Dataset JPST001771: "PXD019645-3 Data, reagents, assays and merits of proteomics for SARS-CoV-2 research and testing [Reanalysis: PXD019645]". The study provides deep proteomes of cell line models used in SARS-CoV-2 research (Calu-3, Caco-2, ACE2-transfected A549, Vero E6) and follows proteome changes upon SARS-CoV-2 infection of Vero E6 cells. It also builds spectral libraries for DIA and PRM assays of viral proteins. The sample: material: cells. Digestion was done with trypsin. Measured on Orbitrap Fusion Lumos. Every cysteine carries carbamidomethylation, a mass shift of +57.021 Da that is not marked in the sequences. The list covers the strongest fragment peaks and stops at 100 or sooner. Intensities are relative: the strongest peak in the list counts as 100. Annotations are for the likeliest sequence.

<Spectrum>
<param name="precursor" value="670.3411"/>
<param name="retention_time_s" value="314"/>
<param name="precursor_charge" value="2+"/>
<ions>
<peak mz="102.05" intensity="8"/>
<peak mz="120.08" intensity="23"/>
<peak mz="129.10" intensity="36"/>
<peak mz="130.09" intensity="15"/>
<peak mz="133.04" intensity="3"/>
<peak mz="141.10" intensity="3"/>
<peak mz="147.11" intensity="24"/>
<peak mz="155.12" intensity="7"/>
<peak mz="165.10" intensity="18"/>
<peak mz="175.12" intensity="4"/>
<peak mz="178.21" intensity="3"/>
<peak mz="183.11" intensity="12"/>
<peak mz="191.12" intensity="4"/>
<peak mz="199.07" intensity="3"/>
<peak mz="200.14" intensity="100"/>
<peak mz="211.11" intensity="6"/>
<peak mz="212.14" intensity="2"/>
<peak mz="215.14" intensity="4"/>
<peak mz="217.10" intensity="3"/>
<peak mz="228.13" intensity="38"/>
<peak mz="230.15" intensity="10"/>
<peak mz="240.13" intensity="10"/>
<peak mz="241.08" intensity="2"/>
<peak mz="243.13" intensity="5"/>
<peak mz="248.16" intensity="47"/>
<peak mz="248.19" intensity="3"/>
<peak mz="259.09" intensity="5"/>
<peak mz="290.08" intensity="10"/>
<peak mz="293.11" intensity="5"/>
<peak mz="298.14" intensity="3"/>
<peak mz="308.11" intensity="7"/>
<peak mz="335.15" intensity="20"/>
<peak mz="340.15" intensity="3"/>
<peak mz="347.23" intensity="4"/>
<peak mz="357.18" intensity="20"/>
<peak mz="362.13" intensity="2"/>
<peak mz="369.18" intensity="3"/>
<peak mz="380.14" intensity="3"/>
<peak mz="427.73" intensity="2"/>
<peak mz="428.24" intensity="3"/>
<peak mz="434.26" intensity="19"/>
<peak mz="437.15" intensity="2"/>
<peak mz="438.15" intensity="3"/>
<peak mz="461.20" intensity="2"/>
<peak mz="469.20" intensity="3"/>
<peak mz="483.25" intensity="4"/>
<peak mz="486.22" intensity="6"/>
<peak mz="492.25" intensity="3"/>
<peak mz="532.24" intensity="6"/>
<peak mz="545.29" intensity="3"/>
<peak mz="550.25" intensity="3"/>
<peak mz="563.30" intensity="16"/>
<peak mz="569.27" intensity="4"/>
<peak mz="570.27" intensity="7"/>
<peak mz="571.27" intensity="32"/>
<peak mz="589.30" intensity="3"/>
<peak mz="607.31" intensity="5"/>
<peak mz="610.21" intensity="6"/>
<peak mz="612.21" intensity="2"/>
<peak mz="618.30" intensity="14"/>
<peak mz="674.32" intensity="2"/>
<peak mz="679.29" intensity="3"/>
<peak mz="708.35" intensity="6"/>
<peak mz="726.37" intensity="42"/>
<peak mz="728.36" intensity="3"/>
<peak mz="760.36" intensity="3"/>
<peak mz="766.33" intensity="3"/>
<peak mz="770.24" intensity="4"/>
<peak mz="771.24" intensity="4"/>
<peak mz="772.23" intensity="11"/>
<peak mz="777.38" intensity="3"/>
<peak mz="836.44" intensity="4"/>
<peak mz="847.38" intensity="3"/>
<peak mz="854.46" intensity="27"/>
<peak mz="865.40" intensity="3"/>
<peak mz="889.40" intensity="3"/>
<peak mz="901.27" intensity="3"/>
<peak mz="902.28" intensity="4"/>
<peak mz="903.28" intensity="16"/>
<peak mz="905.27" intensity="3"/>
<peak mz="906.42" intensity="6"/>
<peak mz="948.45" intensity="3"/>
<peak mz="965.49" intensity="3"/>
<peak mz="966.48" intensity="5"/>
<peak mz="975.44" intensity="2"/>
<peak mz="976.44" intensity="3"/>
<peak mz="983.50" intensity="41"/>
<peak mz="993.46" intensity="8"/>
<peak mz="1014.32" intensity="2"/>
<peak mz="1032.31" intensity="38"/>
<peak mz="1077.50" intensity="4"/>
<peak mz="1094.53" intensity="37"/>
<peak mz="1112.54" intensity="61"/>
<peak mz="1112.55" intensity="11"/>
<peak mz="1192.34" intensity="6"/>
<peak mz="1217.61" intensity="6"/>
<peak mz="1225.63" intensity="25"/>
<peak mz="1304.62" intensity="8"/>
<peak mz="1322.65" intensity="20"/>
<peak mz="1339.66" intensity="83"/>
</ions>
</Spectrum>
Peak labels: imm. E (102.05), y1-H2O (129.10), y1-NH3 (130.09), y1 (147.11), a2 (200.14), b2-NH3 (211.11), int. LE-CO (215.14), b2 (228.13), y2-H2O (230.15), int. EE-H2O (241.08), int. LE (243.13), y2 (248.16), int. EE (259.09), int. YE (293.11), b3-NH3 (340.15), y3 (347.23), b3 (357.18), int. YES-H2O (362.13), int. YES (380.14), y7 2+ (427.73), y4 (434.26), y8-H2O 2+ (483.25), b4 (486.22), y8 2+ (492.25), y5-H2O (545.29), int. EEKY (550.25), y5 (563.30), y6-H2O (708.35), y6 (726.37), b6 (777.38), y7 (854.46), b7-NH3 (889.40), b7 (906.42), y8-H2O (965.49), y8-NH3 (966.48), b8-H2O (975.44), b8-H2O isotope (976.44), y8 (983.50), y9-H2O (1094.53), y9 (1112.54), y10 (1225.63)
Proposed peptide: NLEEKYESVTK
P(correct): 0.99
Other contenders: none
Modified residues: none | Elemental formula: C58H94N14O22 | Monoisotopic mass: 1338.6667 Da | Order not shown by the fragments: none